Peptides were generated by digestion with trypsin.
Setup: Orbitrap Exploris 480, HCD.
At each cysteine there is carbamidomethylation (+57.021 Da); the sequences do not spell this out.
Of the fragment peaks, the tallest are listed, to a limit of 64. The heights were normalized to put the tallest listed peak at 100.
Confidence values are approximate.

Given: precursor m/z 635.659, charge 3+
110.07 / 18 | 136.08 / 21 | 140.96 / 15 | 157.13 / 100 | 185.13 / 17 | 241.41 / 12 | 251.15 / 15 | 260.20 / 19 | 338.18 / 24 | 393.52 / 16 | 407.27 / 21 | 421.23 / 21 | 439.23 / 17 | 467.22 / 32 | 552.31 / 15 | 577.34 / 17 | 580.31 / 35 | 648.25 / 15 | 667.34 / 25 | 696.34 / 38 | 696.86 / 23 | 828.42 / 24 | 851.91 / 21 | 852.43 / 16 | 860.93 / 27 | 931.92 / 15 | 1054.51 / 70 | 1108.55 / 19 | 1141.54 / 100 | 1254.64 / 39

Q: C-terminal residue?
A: Lysine, symbol K.

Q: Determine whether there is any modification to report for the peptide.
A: None to report.

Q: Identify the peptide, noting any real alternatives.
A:
1. AIESIHLSPEEYEFLK | secure

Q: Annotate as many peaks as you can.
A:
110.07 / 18 H immonium | 136.08 / 21 Y immonium | 140.96 / 15 unknown | 157.13 / 100 a2 | 185.13 / 17 b2 | 241.41 / 12 unknown | 251.15 / 15 IH internal | 260.20 / 19 y2 | 338.18 / 24 SIH internal | 393.52 / 16 unknown | 407.27 / 21 y3 | 421.23 / 21 unknown | 439.23 / 17 unknown | 467.22 / 32 unknown | 552.31 / 15 unknown | 577.34 / 17 unknown | 580.31 / 35 unknown | 648.25 / 15 PEEYE internal | 667.34 / 25 unknown | 696.34 / 38 y11++ | 696.86 / 23 unknown | 828.42 / 24 y6 | 851.91 / 21 y14-H2O++ | 852.43 / 16 y14-NH3++ | 860.93 / 27 y14++ | 931.92 / 15 unknown | 1054.51 / 70 y8 | 1108.55 / 19 unknown | 1141.54 / 100 y9 | 1254.64 / 39 y10

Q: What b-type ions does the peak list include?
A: b2.

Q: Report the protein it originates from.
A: Mitochondrial ribonuclease P catalytic subunit (Prorp, B5DF07), residues 354 to 369.

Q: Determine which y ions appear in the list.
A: y2, y3, y6, y8, y9, y10, y11 and y14.

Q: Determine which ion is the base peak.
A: The peak at m/z 157.13 is assigned to a2, which represents the first 2 residues (AI), charge 1+, minus CO.